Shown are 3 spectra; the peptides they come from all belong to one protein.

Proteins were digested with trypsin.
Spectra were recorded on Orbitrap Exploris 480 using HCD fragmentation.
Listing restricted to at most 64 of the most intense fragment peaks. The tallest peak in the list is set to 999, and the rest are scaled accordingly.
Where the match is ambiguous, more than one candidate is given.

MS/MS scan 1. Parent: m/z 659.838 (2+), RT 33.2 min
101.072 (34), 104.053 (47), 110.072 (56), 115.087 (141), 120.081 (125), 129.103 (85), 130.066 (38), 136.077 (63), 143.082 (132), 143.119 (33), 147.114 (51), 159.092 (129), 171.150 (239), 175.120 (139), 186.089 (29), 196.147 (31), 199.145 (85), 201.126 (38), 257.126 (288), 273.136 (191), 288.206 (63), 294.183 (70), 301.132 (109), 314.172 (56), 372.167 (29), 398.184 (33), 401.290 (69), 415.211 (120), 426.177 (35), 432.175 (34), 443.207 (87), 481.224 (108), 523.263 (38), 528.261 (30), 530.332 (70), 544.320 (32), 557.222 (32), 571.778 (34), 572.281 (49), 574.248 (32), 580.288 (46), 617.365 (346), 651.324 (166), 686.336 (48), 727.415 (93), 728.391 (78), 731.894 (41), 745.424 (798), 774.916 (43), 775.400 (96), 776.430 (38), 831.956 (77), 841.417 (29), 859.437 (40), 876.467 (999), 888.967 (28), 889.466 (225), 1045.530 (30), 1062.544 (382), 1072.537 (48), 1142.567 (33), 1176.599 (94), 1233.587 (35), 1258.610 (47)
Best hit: AANWMQSELLR [99%]
Matched peaks: 101.072: imm(Q) | 104.053: imm(M) | 115.087: a2 | 143.082: b2 | 159.092: imm(W) | 175.120: y1 | 186.089: int AN | 257.126: b3 | 273.136: int NW-CO | 288.206: y2 | 301.132: int NW | 372.167: int ANW | 401.290: y3 | 415.211: a4 | 426.177: b4-NH3 | 432.175: int NWM | 443.207: b4 | 523.263: y8-NH3^2 | 530.332: y4 | 557.222: b5-NH3 | 574.248: b5 | 580.288: y9-NH3^2 | 617.365: y5 | 651.324: precursor-NH3^2 | 727.415: y6-H2O | 728.391: y6-NH3 | 745.424: y6 | 859.437: y7-NH3 | 876.467: y7 | 1045.530: y8-NH3 | 1062.544: y8 | 1176.599: y9

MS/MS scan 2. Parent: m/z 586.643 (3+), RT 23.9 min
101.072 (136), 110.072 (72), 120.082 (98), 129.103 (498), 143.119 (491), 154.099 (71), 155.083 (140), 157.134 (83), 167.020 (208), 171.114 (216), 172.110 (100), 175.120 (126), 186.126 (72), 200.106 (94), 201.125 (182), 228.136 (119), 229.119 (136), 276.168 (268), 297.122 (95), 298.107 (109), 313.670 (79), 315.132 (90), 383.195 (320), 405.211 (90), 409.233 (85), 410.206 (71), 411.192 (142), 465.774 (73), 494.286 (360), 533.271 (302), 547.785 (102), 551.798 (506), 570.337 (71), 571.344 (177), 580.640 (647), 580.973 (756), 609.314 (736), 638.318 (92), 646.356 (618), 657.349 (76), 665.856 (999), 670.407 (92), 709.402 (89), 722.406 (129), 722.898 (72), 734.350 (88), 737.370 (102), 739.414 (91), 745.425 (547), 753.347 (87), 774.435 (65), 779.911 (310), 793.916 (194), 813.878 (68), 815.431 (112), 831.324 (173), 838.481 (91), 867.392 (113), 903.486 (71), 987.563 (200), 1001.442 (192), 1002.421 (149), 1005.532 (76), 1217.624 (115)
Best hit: QADILDDGGKVIQETR [99%]
Matched peaks: 101.072: a1 | 172.110: a2 | 175.120: y1 | 186.126: int GK | 200.106: b2 | 201.125: int DI-CO | 229.119: int DI | 276.168: y2 | 297.122: b3-H2O | 298.107: b3-NH3 | 315.132: b3 | 405.211: y3 | 410.206: b4-H2O | 411.192: b4-NH3 | 465.774: y8^2 | 494.286: y9^2 | 533.271: y4 | 547.785: b11-H2O^2 | 551.798: y10^2 | 580.640: precursor-H2O^3 | 580.973: precursor-NH3^3 | 609.314: y11^2 | 638.318: b6-H2O | 646.356: y5 | 657.349: y12-NH3^2 | 665.856: y12^2 | 745.425: y6 | 753.347: b7-H2O | 779.911: y14^2 | 815.431: y15^2 | 867.392: b9-H2O | 987.563: y9 | 1217.624: y11

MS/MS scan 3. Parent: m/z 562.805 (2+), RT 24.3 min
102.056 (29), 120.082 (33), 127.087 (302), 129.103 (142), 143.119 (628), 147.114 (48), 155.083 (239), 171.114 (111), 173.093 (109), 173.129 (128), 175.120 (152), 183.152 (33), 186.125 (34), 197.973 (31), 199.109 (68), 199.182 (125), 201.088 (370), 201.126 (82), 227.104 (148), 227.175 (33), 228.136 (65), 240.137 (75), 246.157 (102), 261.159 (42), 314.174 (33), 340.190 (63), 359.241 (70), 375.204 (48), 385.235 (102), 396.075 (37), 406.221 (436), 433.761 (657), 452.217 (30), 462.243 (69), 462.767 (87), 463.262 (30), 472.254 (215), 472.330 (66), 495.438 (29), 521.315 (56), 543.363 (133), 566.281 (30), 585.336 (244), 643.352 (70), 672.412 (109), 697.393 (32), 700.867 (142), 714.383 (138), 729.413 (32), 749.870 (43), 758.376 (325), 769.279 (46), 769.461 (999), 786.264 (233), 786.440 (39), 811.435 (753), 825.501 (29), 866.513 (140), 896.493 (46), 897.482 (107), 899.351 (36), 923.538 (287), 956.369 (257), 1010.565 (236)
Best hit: AELPELPEAR [99%]
Matched peaks: 102.056: imm(E) | 173.093: a2 | 175.120: y1 | 201.088: b2 | 246.157: y2 | 314.174: b3 | 340.190: int ELP | 375.204: y3 | 406.221: y7^2 | 462.767: y8^2 | 472.254: y4 | 566.281: int PELPE | 585.336: y5 | 714.383: y6 | 811.435: y7
Likely co-fragmented peptide: LSGPPEAILAR, 2+, precursor 562.33. Ions: 201.126: b2 | 359.241: y3 | 472.330: y4 | 543.363: y5 | 672.412: y6 | 769.461: y7 | 866.513: y8 | 923.538: y9 | 1010.565: y10

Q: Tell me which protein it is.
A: Aspartyl/glutamyl-tRNA(Asn/Gln) amidotransferase subunit B (gatB, A0A4P6HP37, Solidesulfovibrio carbinolicus).

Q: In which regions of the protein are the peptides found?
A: QADILDDGGKVIQETR (234-249), AELPELPEAR (293-302), AANWMQSELLR (343-353).

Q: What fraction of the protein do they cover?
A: The peptides include 37 of the 476 residues of the protein (8%).